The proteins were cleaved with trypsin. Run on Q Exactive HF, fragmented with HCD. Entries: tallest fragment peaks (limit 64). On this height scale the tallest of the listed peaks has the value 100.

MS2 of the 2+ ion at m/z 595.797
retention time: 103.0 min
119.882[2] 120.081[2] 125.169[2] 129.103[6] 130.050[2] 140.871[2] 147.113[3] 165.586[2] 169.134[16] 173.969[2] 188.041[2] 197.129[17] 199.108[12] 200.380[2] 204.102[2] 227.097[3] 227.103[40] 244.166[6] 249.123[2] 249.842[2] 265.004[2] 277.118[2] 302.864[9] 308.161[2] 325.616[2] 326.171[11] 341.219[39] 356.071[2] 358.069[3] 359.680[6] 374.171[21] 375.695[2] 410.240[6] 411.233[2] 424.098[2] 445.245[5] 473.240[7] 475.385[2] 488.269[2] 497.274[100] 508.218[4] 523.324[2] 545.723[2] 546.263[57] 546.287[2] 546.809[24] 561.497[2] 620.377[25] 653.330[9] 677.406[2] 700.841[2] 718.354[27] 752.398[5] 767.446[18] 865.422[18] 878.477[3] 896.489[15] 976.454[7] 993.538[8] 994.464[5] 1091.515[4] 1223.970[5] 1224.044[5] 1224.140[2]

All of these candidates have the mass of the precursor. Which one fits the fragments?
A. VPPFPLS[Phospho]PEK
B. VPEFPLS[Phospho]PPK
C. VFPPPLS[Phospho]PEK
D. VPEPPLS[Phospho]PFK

The peptide is VPEFPLS[Phospho]PPK (B).

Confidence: confident, 99%
Interpreted peaks: y_9-H3PO4^2+ at 497.274, y_9^2+ at 546.263, PE internal at 227.103, y_3 at 341.219, y_6 at 718.354, y_6-H3PO4 at 620.377, parent-H3PO4^2+ at 546.809, PEF internal at 374.171, y_7-H3PO4 at 767.446, y_7 at 865.422, b_2 at 197.129, a_2 at 169.134, y_8-H3PO4 at 896.489, PE-CO internal at 199.108, b_3 at 326.171, y_9-H3PO4 at 993.538, b_4 at 473.240, y_8-H2O at 976.454, y_1-H2O at 129.103, y_4-H3PO4 at 410.240, y_6^2+ at 359.680, y_2 at 244.166, b_7-H3PO4 at 752.398, a_4 at 445.245, y_8 at 994.464, y_9 at 1091.515, y_4 at 508.218, y_1 at 147.113, y_5-H3PO4 at 523.324, EF-CO internal at 249.123, imm F at 120.081, EF internal at 277.118, b_3-H2O at 308.161